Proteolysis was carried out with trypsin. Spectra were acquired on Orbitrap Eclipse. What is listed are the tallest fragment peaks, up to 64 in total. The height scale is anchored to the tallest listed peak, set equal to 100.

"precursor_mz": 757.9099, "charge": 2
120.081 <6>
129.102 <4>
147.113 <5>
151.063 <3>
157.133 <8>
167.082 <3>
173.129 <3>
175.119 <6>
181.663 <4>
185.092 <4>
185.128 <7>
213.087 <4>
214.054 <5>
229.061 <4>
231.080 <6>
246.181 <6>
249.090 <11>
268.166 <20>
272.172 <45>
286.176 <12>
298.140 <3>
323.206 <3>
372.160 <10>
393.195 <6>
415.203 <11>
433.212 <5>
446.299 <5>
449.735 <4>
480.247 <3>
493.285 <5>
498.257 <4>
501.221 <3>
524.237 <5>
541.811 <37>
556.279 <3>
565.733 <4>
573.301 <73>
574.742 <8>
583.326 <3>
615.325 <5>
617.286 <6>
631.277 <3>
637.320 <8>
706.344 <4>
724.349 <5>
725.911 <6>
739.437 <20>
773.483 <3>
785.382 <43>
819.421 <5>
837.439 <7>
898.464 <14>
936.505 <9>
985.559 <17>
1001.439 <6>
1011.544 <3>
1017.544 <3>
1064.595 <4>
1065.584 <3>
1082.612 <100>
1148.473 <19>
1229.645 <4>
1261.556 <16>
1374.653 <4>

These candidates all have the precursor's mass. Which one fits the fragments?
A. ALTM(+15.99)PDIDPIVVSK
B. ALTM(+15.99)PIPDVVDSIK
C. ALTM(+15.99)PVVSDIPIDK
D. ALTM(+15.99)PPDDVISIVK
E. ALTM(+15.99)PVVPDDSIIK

Answer: D

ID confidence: 0.99
Assignments: 129.10 (y(1)-H2O), 147.11 (y(1)), 157.13 (a(2)), 185.13 (b(2)), 246.18 (y(2)), 268.17 (b(3)-H2O), 286.18 (b(3)), 415.20 (b(4)-H2O), 433.21 (b(4)), 446.30 (y(4)), 493.29 (y(9)(2+)), 524.24 (PPDDV internal), 541.81 (y(10)(2+)), 583.33 (y(11)-CH4SO(2+)), 615.33 (y(11)(2+)), 637.32 (PPDDVI internal), 725.91 (parent-CH4SO(2+)), 773.48 (y(7)), 985.56 (y(9)), 1064.60 (y(10)-H2O), 1065.58 (y(10)-NH3), 1082.61 (y(10)), 1229.65 (y(11))
Probable co-eluting peptide: GFQSIHESDM(+15.99)LLLPDPETAR (3+), giving 175.12 (y(1)), 573.30 (y(5)), 785.38 (y(7)), 898.46 (y(8)), 1001.44 (b(9)), 1011.54 (y(9)), 1148.47 (b(10)), 1261.56 (b(11))